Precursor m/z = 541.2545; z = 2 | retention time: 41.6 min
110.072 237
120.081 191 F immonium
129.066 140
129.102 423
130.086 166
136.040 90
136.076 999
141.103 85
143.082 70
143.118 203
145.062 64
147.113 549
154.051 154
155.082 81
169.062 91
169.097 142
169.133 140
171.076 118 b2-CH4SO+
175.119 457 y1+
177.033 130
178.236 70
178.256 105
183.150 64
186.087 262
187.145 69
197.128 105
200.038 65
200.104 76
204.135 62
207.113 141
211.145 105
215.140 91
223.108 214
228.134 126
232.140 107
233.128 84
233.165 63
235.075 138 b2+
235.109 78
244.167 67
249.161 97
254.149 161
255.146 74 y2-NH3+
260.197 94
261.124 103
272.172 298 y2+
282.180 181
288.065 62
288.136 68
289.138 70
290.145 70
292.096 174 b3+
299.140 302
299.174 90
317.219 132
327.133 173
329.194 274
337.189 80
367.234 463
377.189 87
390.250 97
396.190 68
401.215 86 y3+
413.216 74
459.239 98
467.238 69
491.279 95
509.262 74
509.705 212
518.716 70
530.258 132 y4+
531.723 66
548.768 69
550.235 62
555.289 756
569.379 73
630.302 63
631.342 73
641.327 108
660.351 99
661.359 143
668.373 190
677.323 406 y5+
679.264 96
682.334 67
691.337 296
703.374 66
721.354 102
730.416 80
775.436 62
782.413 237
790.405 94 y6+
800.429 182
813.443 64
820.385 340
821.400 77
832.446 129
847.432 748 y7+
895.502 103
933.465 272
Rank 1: SM[+15.9949]GLFEEPR, probability 0.99
Chemical formula: C46H72N12O16S
Calculated mass: 1080.4910 Da
Matched intensity: 18%
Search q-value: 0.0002
Species: Moorella thermoacetica

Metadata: Source species: Moorella thermoacetica ATCC 39073. Experimental condition: strain: ATCC 39073. Enzyme used for proteolysis: trypsin. Instrument: Orbitrap Fusion Lumos; fragmentation: HCD.